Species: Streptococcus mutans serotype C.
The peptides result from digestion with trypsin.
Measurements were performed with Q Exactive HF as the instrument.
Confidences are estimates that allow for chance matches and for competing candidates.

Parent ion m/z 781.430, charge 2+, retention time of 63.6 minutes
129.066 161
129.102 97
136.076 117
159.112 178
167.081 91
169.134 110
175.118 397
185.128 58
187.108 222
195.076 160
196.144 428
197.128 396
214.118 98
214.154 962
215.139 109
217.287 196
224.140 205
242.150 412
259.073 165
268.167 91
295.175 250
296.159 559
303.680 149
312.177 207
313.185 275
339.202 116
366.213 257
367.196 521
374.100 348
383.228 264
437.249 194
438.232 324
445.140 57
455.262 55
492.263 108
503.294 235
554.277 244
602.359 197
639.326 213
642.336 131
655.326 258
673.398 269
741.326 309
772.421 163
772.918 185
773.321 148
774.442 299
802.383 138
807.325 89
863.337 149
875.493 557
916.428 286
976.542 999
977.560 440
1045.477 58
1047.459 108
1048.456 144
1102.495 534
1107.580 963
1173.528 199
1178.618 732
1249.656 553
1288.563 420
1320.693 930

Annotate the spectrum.
159.112: VS-CO internal; 175.118: y1; 185.128: IA internal; 187.108: VS internal; 214.118: AAA internal; 214.154: a2; 224.140: b2-H2O; 242.150: b2; 295.175: b3-H2O; 296.159: b3-NH3; 313.185: b3; 366.213: b4-H2O; 367.196: b4-NH3; 437.249: b5-H2O; 438.232: b5-NH3; 455.262: b5; 503.294: y5; 602.359: y6; 673.398: y7; 772.421: precursor-H2O^2; 772.918: precursor-H2O^2 13C; 774.442: y8; 875.493: y9; 976.542: y10; 1107.580: y11; 1178.618: y12; 1249.656: y13; 1320.693: y14

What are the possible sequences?
  QIAAAMTTTAVSGLAR (0.90)